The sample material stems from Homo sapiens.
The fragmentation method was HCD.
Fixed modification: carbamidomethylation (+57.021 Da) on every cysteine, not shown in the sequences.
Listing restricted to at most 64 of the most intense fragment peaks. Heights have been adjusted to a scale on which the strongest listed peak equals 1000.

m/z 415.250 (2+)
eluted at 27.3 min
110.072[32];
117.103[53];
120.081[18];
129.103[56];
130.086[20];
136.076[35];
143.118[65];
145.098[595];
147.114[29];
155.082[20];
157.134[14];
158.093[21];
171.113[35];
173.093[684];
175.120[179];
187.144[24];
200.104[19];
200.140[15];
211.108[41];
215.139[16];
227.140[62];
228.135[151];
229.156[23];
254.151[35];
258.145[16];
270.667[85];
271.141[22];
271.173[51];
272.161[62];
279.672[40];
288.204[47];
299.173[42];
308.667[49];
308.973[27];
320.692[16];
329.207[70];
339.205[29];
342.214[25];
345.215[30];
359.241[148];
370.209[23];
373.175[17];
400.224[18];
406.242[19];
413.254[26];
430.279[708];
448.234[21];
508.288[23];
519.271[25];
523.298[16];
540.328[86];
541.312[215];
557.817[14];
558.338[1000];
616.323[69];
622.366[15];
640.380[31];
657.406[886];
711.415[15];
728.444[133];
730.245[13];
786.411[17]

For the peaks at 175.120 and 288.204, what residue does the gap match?
The two peaks differ by 113.084; this matches leucine or isoleucine (L/I), residue mass 113.084.

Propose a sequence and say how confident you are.
#1 TAVQAAIR, 99%

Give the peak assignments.
y5+: 558.338
y6+: 657.406
y4+: 430.279
b2+: 173.093
a2+: 145.098
y5-NH3+: 541.312
y1+: 175.120
VQ internal: 228.135
y3+: 359.241
y7+: 728.444
y6++: 329.207
AV-CO internal: 143.118
b3+: 272.161
y2+: 288.204
AVQ internal: 299.173
y5++: 279.672
AV internal: 171.113
b3-H2O+: 254.151
y6-NH3+: 640.380
y4-NH3+: 413.254
y3-NH3+: 342.214
AVQA internal: 370.209
QAA internal: 271.141
y1-NH3+: 158.093
b2-H2O+: 155.082
precursor-H2O++: 406.242
QA internal: 200.104
b4+: 400.224
y6-NH3++: 320.692
y7-NH3+: 711.415
VQ-CO internal: 200.140